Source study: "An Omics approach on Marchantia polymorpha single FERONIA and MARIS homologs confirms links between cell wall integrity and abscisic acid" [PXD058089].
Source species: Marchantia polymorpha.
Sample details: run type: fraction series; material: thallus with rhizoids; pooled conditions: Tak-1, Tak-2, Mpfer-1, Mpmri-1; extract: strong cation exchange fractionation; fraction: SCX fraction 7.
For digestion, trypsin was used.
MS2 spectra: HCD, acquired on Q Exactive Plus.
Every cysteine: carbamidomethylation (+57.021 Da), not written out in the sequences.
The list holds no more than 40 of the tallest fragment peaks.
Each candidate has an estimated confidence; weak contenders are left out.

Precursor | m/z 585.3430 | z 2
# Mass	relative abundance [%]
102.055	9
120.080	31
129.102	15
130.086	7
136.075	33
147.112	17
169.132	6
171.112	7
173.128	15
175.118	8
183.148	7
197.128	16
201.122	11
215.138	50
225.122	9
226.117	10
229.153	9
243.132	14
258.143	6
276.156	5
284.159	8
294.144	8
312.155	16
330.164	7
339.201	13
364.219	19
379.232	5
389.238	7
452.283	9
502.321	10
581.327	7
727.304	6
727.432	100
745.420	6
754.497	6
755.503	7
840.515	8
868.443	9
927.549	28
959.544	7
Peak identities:
y(1) +K: 147.11
y(2) +E: 276.16
y(3) +L: 389.24
y(4) +L: 502.32
y(6) +PQ: 727.43
y(6)++: 364.22
y(7) +L: 840.52
y(8) +S: 927.55
b(2) +EL: 243.13
b(3) +S: 330.16
y(1)-H2O: 129.10
y(1)-NH3: 130.09
y(2)-H2O: 258.14
b(2)-H2O: 225.12
b(3)-H2O: 312.16
a(1): 102.06
a(2): 215.14
int LS-CO: 173.13
int LS: 201.12
int PQ: 226.12
int LPQ: 339.20
int LPQL: 452.28
int PQLLE: 581.33
Best candidate: ELSLPQLLEK, probability 0.99
Modified residues: none
Calculated monoisotopic mass: 1168.6703 Da
Matched intensity: 69%
Backbone bonds with an ion: 7 of 9
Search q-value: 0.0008
Protein match: Probable RNA polymerase II nuclear localization protein SLC7A6OS (AXG93_59s1280, A0A176W3S5)
Precursor neutral mass: 1168.671 Da
Residues whose order the peaks leave open: E1-L2, P5-Q6